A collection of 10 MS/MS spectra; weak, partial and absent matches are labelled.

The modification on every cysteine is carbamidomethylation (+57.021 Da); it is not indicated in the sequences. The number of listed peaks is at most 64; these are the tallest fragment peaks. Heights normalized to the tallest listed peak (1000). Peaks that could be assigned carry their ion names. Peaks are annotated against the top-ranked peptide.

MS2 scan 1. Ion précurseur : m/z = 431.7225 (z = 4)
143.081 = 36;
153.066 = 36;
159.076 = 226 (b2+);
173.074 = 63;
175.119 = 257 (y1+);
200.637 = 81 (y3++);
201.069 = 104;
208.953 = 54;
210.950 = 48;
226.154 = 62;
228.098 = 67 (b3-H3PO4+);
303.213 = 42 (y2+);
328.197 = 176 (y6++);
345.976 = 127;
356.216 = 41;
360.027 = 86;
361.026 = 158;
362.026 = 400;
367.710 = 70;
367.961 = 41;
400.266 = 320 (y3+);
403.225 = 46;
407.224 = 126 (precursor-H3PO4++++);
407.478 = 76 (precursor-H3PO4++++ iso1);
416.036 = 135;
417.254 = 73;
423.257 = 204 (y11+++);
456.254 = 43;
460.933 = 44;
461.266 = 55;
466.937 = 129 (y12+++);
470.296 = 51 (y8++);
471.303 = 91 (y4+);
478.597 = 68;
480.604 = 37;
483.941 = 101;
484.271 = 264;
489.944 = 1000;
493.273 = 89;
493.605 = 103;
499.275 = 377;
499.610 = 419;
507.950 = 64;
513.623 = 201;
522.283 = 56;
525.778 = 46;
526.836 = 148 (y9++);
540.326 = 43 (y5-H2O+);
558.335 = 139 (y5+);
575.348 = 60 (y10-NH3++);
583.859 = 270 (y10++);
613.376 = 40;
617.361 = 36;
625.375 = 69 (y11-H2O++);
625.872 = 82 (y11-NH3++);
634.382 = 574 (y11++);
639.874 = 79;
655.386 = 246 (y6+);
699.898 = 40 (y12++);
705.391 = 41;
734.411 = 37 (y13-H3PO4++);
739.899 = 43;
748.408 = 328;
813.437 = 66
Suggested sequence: SAS[Phospho]MTNLRKPSAPKR
Estimated confidence: 0.80
Runners-up: S[Phospho]ASMTNLRKPSAPKR (0.10); SASMT[Phospho]NLRKPSAPKR (0.05)
The doubt is over which residue is modified.

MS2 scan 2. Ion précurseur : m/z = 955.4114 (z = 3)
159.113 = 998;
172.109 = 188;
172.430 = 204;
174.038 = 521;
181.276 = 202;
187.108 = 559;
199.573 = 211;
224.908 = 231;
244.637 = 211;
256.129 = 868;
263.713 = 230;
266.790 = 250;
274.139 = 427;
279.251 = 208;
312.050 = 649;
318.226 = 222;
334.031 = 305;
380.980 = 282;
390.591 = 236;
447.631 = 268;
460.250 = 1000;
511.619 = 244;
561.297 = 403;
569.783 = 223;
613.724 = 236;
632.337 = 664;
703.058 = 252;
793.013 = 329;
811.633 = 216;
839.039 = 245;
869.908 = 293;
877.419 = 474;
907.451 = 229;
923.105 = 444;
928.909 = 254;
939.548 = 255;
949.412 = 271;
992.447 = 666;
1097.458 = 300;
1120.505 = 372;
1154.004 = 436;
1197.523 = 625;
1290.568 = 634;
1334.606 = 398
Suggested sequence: no peptide assigned

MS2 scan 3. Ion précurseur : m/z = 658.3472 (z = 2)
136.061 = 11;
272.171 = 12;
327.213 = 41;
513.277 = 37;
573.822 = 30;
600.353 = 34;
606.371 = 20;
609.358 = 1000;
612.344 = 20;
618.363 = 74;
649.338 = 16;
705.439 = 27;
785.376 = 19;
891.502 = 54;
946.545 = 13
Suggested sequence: unidentified

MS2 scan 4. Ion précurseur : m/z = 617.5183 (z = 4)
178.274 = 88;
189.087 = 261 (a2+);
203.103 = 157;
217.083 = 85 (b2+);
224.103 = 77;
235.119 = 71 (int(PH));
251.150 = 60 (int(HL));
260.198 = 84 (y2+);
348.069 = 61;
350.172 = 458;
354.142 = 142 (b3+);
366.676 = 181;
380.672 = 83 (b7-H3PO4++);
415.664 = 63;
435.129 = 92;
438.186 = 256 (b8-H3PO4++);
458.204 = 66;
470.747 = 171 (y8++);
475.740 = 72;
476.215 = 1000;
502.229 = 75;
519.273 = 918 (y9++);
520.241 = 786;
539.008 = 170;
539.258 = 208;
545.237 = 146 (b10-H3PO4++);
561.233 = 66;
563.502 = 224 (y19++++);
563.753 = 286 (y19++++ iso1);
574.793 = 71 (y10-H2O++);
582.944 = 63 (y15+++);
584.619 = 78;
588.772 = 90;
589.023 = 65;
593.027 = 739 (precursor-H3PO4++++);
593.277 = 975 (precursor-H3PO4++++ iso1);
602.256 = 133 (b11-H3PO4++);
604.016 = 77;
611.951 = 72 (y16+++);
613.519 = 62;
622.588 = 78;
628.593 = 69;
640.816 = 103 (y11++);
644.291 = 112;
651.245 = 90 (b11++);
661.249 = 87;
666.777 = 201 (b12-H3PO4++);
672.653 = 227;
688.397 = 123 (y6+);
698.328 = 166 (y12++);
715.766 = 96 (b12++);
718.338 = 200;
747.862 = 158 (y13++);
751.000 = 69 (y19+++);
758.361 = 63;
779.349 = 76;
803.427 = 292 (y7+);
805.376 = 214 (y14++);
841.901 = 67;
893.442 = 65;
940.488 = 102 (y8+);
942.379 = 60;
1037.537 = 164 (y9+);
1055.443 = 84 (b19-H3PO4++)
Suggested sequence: SEHLS[Phospho]SHDVDNEPHDNSINIK
Estimated confidence: 0.75
Runners-up: SEHLSS[Phospho]HDVDNEPHDNSINIK (0.25)
The doubt is over which residue is modified.

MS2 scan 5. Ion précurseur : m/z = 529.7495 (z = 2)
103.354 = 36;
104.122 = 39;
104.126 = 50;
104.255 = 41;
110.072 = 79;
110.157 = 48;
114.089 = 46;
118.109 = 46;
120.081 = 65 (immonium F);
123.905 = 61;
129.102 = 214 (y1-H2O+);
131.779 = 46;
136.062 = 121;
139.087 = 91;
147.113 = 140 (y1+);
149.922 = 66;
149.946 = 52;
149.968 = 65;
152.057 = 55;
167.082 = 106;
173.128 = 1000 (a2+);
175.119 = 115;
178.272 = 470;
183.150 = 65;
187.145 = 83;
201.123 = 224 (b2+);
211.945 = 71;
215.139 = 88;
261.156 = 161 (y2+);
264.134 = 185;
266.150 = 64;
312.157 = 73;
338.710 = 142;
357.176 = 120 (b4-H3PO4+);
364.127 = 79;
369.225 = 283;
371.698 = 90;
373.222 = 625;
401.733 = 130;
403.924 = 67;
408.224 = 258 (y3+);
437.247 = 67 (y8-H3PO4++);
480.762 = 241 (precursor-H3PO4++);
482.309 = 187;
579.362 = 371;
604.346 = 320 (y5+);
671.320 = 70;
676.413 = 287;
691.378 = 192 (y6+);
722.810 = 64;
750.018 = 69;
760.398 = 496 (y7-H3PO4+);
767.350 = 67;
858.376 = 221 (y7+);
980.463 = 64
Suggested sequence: SLS[Phospho]SPVFNK
Estimated confidence: 0.85
Runners-up: SLSS[Phospho]PVFNK (0.15)
The doubt is over which residue is modified.

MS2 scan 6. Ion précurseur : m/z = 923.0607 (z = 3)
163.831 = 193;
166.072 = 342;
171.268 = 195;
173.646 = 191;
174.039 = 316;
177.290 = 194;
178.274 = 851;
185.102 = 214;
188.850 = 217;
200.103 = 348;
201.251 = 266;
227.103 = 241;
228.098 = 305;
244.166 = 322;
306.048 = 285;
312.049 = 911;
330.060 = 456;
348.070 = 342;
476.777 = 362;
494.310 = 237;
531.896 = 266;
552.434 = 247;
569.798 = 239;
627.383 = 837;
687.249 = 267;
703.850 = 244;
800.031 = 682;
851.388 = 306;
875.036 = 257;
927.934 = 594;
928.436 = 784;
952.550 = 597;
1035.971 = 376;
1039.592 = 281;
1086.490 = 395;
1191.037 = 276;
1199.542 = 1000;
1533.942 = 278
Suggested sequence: not identified

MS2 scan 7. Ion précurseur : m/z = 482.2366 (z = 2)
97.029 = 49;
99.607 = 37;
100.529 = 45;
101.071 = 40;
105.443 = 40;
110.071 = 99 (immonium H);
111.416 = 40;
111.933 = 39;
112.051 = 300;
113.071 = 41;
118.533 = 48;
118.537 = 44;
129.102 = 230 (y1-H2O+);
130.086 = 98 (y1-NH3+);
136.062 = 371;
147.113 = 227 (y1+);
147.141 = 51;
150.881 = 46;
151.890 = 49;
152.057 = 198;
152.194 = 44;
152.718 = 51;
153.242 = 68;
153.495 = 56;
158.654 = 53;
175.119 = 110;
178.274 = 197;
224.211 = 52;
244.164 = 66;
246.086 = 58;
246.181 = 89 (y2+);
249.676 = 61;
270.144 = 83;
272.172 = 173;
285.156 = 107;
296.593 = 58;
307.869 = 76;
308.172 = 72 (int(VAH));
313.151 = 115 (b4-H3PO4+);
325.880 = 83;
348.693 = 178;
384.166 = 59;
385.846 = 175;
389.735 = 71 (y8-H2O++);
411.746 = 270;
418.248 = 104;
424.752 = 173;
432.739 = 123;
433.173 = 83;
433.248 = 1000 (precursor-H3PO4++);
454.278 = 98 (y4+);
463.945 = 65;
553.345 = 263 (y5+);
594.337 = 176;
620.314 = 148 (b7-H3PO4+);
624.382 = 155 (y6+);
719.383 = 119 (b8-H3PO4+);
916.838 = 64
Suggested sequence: S[Phospho]ATAVAHVK
Estimated confidence: 0.85
Runners-up: SAT[Phospho]AVAHVK (0.10)
The doubt is over which residue is modified.

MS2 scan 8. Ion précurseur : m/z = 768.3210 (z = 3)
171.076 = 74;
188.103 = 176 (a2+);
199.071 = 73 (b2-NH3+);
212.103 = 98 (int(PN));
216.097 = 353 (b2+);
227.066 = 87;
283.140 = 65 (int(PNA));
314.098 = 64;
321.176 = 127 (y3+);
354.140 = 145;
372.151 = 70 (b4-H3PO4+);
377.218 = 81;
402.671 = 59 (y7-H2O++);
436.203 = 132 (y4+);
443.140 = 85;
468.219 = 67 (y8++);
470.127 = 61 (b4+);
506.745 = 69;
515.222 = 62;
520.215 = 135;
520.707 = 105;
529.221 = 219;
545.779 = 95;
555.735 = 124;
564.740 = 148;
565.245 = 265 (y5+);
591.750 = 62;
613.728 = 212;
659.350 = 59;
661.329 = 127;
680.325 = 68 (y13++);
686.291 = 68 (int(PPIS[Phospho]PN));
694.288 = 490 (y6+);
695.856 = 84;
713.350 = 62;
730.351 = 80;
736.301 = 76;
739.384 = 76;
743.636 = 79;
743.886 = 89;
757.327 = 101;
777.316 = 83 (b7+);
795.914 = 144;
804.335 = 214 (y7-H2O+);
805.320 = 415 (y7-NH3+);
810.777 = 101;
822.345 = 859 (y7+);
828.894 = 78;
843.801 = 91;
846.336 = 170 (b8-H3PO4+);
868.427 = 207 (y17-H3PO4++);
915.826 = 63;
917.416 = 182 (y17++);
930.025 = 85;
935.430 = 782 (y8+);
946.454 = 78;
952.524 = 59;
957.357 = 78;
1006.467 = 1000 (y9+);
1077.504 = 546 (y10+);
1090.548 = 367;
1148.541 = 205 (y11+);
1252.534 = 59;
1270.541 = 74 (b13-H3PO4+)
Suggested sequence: NTSS[Phospho]PPIS[Phospho]PNAAAIQEEDSSK
Estimated confidence: 0.80
Runners-up: NTS[Phospho]SPPIS[Phospho]PNAAAIQEEDSSK (0.15)
The doubt is over which residue is modified.

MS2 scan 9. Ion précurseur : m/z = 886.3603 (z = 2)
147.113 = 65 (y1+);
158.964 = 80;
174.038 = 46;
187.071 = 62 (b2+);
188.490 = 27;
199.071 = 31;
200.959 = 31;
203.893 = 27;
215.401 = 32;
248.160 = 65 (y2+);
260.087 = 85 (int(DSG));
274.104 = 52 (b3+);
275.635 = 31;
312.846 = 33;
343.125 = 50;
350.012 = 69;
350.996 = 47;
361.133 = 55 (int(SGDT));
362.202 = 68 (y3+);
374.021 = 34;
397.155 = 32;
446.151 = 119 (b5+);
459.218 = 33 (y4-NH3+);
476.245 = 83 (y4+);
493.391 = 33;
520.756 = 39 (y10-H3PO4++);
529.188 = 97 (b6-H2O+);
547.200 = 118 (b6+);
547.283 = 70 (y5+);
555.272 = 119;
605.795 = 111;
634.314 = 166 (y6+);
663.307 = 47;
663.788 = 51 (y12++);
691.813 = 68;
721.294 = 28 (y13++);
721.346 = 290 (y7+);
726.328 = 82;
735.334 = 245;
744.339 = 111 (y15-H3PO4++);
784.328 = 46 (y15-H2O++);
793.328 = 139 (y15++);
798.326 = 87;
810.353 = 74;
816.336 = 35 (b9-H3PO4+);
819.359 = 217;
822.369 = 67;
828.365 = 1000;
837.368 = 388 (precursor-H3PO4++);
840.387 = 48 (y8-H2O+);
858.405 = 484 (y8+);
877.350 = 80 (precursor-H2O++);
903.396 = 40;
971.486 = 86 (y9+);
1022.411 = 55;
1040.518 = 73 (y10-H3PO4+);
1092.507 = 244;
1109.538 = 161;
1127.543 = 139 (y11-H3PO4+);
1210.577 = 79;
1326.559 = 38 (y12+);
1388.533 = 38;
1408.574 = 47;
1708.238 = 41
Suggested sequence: ADSGDTSS[Phospho]IHSSANNTK
Estimated confidence: 0.90
Runners-up: ADSGDTS[Phospho]SIHSSANNTK (0.05)
The doubt is over which residue is modified.

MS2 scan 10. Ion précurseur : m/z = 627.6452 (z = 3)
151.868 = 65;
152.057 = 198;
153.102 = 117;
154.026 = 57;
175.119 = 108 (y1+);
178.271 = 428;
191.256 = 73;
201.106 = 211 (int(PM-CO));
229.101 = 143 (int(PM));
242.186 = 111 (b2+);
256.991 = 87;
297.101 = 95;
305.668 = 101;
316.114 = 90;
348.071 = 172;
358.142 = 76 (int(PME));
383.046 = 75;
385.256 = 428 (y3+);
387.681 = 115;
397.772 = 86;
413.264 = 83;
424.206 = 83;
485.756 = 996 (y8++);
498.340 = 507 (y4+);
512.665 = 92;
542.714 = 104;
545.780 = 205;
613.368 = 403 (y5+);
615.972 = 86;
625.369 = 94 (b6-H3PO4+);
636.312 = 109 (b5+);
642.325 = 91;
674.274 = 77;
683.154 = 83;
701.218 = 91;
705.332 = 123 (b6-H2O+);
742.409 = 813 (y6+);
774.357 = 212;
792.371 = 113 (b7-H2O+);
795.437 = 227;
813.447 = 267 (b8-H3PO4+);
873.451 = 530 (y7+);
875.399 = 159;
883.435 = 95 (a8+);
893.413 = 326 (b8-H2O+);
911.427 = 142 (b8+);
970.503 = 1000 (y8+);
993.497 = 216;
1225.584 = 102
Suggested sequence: KLS[Phospho]LNSSTPMEDLPLR
Estimated confidence: 0.90
Runners-up: KLSLNS[Phospho]STPMEDLPLR (0.10)
The doubt is over which residue is modified.

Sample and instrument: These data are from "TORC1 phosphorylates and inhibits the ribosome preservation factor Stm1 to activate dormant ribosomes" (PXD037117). The study's record names Saccharomyces cerevisiae and Homo sapiens. Data acquired on Orbitrap Fusion Lumos.